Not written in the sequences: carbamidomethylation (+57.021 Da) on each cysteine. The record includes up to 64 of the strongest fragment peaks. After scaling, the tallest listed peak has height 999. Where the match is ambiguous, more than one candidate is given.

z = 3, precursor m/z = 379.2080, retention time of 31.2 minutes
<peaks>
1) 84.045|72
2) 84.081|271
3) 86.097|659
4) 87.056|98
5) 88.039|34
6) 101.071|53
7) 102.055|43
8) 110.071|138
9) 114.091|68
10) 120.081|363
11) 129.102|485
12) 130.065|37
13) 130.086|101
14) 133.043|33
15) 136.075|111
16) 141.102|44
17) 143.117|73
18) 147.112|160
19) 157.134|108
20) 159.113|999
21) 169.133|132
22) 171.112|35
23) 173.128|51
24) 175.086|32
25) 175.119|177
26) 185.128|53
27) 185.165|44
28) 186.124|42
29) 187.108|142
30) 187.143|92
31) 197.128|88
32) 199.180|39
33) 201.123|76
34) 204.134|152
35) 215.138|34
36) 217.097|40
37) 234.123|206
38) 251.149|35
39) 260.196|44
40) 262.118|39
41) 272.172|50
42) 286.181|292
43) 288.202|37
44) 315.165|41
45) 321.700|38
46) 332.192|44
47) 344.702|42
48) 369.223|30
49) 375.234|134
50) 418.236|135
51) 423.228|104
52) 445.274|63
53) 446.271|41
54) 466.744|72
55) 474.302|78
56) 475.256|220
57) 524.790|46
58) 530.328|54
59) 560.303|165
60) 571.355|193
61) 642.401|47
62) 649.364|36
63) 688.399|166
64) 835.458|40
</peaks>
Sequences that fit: {"SVNFKDLQGK": "99%"}
PTMs: none | Elemental formula: C50H82N14O16 | Bond coverage: 9 of 9 | Species: Nasonia vitripennis | Residues whose order the peaks leave open: none
Explained peaks: {"147.112": "y1+", "204.134": "y2+", "332.192": "y3+", "445.274": "y4+", "560.303": "y5+", "688.399": "y6+", "344.702": "y6++", "835.458": "y7+", "418.236": "y7++", "475.256": "y8++", "524.790": "y9++", "187.108": "b2+", "466.744": "b8++", "129.102": "y1-H2O+", "130.086": "y1-NH3+", "186.124": "y2-H2O+", "315.165": "y3-NH3+", "159.113": "a2+", "234.123": "int NF-CO", "262.118": "int NF", "84.045": "immonium Q-NH3", "84.081": "immonium K-NH3", "86.097": "immonium L/I", "87.056": "immonium N", "88.039": "immonium D", "101.071": "immonium Q", "120.081": "immonium F"}

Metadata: The sample under study is from Nasonia vitripennis. Proteins were cut into peptides with trypsin. Measurements were performed with Q Exactive HF as the instrument.